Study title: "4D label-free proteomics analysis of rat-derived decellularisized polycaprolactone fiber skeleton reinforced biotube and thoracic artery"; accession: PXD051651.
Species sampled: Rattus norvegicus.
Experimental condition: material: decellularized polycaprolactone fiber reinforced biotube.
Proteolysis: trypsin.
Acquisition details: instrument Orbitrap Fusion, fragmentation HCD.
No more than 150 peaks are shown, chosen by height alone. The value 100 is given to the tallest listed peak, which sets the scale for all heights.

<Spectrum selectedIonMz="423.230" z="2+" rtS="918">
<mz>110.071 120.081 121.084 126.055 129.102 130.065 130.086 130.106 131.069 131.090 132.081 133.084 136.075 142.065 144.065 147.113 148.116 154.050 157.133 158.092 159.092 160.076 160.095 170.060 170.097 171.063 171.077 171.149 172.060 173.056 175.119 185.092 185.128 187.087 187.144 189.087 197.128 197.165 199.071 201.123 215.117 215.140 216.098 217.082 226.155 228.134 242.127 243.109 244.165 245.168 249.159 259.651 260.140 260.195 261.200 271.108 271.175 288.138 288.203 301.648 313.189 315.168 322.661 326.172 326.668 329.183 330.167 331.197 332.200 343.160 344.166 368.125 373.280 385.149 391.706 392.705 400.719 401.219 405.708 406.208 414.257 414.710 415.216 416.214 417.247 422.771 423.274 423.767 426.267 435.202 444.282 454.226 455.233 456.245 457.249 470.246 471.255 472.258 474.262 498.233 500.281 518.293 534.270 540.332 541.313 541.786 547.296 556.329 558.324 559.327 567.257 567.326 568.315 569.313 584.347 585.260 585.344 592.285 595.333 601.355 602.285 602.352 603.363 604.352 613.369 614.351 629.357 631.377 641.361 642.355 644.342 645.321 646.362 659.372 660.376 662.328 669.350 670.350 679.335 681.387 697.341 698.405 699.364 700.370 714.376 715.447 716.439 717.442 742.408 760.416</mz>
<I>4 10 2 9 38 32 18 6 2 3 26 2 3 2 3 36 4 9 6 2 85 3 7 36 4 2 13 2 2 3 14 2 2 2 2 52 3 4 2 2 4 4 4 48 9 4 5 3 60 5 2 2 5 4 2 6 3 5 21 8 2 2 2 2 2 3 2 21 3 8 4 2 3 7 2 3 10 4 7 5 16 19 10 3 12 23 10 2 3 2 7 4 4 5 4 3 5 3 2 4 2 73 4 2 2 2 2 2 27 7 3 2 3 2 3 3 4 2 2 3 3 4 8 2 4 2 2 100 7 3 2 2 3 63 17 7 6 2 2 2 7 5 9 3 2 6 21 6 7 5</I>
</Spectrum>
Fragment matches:
129.102 y1-H2O
130.086 y1-NH3
130.106 y1-H2O iso1
131.090 y1-NH3 iso1
147.113 y1
148.116 y1 iso1
159.092 imm(W)
160.095 imm(W) iso1
226.155 y2-H2O
244.165 y2
245.168 y2 iso1
260.140 a2
313.189 y3-H2O
315.168 internal NLS
329.183 internal TNL
331.197 y3
332.200 y3 iso1
385.149 b3-NH3
416.214 internal TNLS
426.267 y4-H2O
444.282 y4
498.233 b4-NH3
558.324 y5
559.327 y5 iso1
585.260 b5-NH3
641.361 y6-H2O
659.372 y6
660.376 y6 iso1
Best match: WTNLSPK
Reliability: secure, 99%
Formula: C39H60N10O11
Calculated mass: 844.4443 Da
Intensity explained: 34%
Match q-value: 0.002
Organism: Rattus norvegicus
Peptide ends: one end was not made by the enzyme